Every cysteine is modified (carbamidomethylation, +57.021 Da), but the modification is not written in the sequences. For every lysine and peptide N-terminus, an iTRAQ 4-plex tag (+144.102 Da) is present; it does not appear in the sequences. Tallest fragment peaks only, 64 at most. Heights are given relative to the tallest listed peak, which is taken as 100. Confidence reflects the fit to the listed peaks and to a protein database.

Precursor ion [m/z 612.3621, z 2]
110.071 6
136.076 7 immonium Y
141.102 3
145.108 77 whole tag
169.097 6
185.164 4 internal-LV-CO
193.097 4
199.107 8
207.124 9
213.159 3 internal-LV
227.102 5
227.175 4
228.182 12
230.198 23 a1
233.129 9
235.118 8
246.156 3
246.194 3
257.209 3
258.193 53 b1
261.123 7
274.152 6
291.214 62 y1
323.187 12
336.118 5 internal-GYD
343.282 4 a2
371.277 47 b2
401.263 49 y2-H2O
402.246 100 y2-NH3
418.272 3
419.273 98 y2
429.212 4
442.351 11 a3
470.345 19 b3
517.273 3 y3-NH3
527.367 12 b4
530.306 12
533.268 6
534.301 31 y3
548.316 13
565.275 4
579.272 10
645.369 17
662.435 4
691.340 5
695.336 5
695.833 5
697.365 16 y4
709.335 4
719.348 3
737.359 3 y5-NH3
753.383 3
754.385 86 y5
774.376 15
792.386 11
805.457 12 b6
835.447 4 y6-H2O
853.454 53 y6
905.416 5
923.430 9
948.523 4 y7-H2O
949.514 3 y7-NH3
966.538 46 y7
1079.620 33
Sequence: ILVGYDQK - confident
Intensity explained: 75% | Cleavages seen: 7 of 7 | Termini: one end was not made by the enzyme

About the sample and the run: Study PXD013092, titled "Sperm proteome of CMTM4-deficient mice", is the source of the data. The material is from Mus musculus. Experimental condition: material: sperm; itraq mix: Cmtm4 knockout and wild type. Protease used: trypsin. Which instrument? Q Exactive.